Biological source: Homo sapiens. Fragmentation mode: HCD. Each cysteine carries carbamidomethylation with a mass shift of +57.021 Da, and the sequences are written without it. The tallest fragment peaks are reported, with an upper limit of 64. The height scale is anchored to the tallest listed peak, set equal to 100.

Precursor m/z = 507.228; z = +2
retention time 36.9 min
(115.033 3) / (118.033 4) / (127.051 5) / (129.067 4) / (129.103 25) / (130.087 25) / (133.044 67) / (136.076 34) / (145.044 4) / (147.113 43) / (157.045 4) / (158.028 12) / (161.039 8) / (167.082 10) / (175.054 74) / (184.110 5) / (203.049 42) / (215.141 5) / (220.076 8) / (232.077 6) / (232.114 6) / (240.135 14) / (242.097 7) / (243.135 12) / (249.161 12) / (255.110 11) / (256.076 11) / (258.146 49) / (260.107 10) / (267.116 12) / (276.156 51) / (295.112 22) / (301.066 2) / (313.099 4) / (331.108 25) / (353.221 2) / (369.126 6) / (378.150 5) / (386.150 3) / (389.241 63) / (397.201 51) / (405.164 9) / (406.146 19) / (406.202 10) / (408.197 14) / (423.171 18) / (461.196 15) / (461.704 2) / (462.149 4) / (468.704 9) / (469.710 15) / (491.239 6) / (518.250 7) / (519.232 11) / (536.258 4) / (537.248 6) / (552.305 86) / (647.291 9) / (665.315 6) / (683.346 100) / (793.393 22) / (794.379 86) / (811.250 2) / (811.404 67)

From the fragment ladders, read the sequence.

With m/z 507.228 and charge 2+, the precursor has a neutral mass of 1012.441 Da.

y series, read from the C-terminus, starting from water plus a proton (19.018):
y1 147.113: +128.095 = K
y2 276.156: +129.043 = E
y3 389.241: +113.085 = L/I
y4 552.305: +163.064 = Y
y5 683.346: +131.041 = M
y6 811.404: +128.058 = Q
MH+ exceeds the last y ion by 202.04, corresponding to a mass that would fit D + S

For the b series, read from the N-terminus and start from a proton (1.007):
b? 203.049: +202.042 = a mass that would fit D + S
b? 331.108: +128.059 = Q
b? 462.149: +131.041 = M

Partial sequence: [gap 202.042]QMYLEK. L = Leu or Ile.

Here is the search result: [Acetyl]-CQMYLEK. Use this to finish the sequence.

Gap 202.042 -> [Acetyl]-C[Carbamidomethyl] (202.041)
The whole peptide comes to 1012.436 Da, against 1012.441 measured.

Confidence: 0.99
Ion assignments: [(129.103, "y1-H2O+"), (130.087, "y1-NH3+"), (133.044, "C(cam) immonium"), (136.076, "Y immonium"), (147.113, "y1+"), (175.054, "a1+"), (203.049, "b1+"), (215.141, "internal LE-CO"), (232.114, "internal QM-CO"), (243.135, "internal LE"), (258.146, "y2-H2O+"), (260.107, "internal QM"), (267.116, "internal MY-CO"), (276.156, "y2+"), (295.112, "internal MY"), (313.099, "b2-H2O+"), (331.108, "b2+"), (389.241, "y3+"), (397.201, "y6-H2O++"), (406.202, "y6++"), (408.197, "internal MYL"), (423.171, "internal QMY"), (462.149, "b3+"), (536.258, "internal QMYL"), (552.305, "y4+"), (683.346, "y5+"), (793.393, "y6-H2O+"), (794.379, "y6-NH3+"), (811.404, "y6+")]